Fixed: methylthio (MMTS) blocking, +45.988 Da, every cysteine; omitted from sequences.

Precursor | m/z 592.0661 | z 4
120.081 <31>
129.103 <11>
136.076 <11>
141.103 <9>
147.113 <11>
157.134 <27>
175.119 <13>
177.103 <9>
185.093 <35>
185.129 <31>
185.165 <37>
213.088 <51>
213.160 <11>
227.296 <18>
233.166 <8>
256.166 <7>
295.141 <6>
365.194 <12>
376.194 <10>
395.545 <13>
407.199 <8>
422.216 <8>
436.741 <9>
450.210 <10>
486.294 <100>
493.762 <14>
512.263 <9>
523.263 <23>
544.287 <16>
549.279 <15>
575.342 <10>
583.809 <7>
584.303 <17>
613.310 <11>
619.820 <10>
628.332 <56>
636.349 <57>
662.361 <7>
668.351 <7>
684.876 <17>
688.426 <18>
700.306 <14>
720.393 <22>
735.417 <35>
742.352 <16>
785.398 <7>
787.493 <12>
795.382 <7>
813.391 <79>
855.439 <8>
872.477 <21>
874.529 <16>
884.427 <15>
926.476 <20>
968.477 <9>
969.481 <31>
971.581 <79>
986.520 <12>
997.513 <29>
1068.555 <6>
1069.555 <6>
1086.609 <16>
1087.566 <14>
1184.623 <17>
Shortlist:
#1 INHFTEAIALAPTNHVLFSNR (high)
Elemental formula: C107H165N31O30; Precursor mass error: +0.6 ppm; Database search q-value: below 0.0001; Cleavage: one end was not made by the enzyme
Fragment assignments: 175.119 [y1], 376.194 [y3], 523.263 [y4], 636.349 [y5], 735.417 [y6], 872.477 [y7], 436.741 [y7++], 986.520 [y8], 493.762 [y8++], 1087.566 [y9], 544.287 [y9++], 1184.623 [y10], 395.545 [y10+++], 628.332 [y11++], 684.876 [y12++], 720.393 [y13++], 1069.555 [y19++], 365.194 [b3], 512.263 [b4], 613.310 [b5], 742.352 [b6], 813.391 [b7], 407.199 [b7++], 926.476 [b8], 997.513 [b9], 583.809 [y10-H2O++], 584.303 [y10-NH3++], 619.820 [y11-NH3++], 795.382 [b7-H2O], 785.398 [a7], 157.134 [int. AI-CO], 185.129 [int. AI], 185.165 [int. VL-CO], 213.160 [int. VL], 256.166 [int. AIA], 450.210 [int. PTNH], 549.279 [int. PTNHV], 662.361 [int. PTNHVL], 120.081 [immonium F]

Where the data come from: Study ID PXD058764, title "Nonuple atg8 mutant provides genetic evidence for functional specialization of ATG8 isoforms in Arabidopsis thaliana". Material from Arabidopsis thaliana was analysed. Proteins were proteolysed with trypsin. Instrument and fragmentation method: Orbitrap Exploris 480, HCD.